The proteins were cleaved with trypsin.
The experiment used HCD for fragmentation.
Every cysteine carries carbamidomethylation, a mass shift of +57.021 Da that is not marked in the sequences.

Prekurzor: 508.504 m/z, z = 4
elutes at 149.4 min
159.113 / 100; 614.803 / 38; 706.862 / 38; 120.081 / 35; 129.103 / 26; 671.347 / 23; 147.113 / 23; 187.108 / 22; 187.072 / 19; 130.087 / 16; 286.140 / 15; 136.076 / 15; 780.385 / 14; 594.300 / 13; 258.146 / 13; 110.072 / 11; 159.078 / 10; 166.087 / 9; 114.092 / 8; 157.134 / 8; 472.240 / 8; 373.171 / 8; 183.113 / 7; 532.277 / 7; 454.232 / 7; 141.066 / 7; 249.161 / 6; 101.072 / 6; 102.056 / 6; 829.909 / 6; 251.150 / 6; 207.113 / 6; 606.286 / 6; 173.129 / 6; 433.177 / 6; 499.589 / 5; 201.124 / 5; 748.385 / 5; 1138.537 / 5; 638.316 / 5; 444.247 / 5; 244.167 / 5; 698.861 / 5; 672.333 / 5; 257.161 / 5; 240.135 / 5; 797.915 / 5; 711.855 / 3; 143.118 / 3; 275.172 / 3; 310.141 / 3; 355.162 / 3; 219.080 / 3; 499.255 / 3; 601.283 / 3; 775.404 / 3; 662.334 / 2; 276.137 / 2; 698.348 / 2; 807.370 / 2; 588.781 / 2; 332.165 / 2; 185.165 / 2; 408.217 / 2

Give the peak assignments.
147.113 (y1) | 275.172 (y2) | 638.316 (y5) | 614.803 (y10 2+) | 671.347 (y11 2+) | 706.862 (y12 2+) | 780.385 (y13 2+) | 829.909 (y14 2+) | 187.108 (b2) | 373.171 (b4) | 472.240 (b5) | 129.103 (y1-H2O) | 130.087 (y1-NH3) | 257.161 (y2-H2O) | 258.146 (y2-NH3) | 606.286 (y10-NH3 2+) | 662.334 (y11-H2O 2+) | 698.348 (y12-NH3 2+) | 748.385 (y13-CH4SO 2+) | 797.915 (y14-CH4SO 2+) | 355.162 (b4-H2O) | 454.232 (b5-H2O) | 159.113 (a2) | 444.247 (a5) | 159.078 (internal-GE-CO) | 187.072 (internal-GE) | 219.080 (internal-M(+15.99)A) | 276.137 (internal-FQ) | 286.140 (internal-VGE) | 332.165 (internal-M(+15.99)AI) | 433.177 (internal-GEVM(+15.99)) | 101.072 (Q immonium) | 102.056 (E immonium) | 120.081 (F immonium)

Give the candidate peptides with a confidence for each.
SVGEVM(+15.99)AIGRTFEESFQK
Probability correct: 0.99

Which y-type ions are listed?
y1, y2, y5, y10, y11, y12, y13 and y14.

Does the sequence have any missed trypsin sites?
1 left uncut: after R10.